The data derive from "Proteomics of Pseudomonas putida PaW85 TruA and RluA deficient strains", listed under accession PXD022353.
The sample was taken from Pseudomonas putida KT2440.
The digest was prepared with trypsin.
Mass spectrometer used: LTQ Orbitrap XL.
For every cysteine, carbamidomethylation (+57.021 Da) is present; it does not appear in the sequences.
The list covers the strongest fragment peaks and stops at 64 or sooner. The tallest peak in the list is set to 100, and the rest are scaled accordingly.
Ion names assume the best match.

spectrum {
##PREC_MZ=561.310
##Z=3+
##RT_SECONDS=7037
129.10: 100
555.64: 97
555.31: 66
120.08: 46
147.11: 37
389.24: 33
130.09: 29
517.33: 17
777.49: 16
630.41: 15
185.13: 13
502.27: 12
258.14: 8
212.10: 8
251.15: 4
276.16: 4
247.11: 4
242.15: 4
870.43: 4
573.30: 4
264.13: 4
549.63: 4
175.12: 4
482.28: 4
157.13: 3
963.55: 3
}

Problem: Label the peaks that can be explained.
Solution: [(147.11, "y1"), (276.16, "y2"), (389.24, "y3"), (517.33, "y4"), (630.41, "y5"), (777.49, "y6"), (963.55, "y8"), (482.28, "y8^2+"), (129.10, "y1-H2O"), (130.09, "y1-NH3"), (258.14, "y2-H2O"), (502.27, "b4-NH3"), (573.30, "b5-NH3"), (264.13, "a2"), (555.31, "precursor-H2O^3+"), (555.64, "precursor-NH3^3+"), (120.08, "imm(F)")]

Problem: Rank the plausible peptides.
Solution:
1. QYKVAEGEFLKIEK: 0.99